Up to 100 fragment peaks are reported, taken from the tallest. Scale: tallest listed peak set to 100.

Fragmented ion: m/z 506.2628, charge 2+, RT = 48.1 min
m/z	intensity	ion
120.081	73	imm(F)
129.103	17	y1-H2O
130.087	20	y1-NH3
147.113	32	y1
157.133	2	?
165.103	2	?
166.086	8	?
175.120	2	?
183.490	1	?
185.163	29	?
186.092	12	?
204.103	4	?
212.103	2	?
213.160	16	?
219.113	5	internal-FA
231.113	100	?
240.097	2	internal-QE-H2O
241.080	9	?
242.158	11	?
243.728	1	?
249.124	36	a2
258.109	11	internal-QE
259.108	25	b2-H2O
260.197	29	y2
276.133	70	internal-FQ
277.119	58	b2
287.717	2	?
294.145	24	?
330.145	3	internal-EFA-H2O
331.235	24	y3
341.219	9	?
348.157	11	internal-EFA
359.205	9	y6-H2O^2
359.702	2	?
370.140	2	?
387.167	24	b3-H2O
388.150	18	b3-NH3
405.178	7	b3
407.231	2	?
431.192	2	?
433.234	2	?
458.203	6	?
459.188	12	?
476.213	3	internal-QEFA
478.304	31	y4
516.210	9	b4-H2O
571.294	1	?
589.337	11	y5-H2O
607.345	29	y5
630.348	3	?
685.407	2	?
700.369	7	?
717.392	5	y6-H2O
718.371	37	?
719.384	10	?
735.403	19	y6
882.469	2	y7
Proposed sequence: EFQEFALK (confidence 99%)
Mods: none
Bond coverage: 7 of 7
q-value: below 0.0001
Taxon: Brucella abortus
Neutral mass: 1010.511 Da
Residues the ladder does not order: none

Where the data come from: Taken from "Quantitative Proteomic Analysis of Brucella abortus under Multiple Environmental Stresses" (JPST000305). Derived from Brucella abortus. Conditions of this sample: strain: 104-M; material: cells. Peptides were produced with trypsin as the protease. Instrument: Q Exactive.